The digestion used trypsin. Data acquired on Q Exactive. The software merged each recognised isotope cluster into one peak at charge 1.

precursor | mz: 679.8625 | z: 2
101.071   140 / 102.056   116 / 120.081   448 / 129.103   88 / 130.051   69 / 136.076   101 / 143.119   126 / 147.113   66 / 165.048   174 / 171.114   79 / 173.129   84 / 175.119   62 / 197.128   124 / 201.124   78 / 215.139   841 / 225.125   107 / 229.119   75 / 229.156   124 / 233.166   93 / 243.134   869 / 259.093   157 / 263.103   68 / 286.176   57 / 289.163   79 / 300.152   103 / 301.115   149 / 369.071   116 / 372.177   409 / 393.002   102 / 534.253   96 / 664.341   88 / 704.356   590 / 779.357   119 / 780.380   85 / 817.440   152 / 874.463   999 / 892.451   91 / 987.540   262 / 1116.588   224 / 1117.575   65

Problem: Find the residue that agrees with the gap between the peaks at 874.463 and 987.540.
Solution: The gap equals 113.077 and corresponds to leucine or isoleucine (L/I), which has a residue mass of 113.084.

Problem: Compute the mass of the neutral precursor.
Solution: 1357.710 Da = 2 × (m/z − 1.00728).

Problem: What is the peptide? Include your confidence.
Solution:
1. LEELGLGLRTEE, 99%

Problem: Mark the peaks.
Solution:
  102.06 immonium E
  130.05 y1-H2O
  143.12 internal LG-CO
  171.11 internal LG
  215.14 a2
  225.13 b2-H2O
  243.13 b2
  259.09 y2-H2O
  372.18 b3
  534.25 y4
  704.36 y6
  817.44 y7
  874.46 y8
  987.54 y9
  1116.59 y10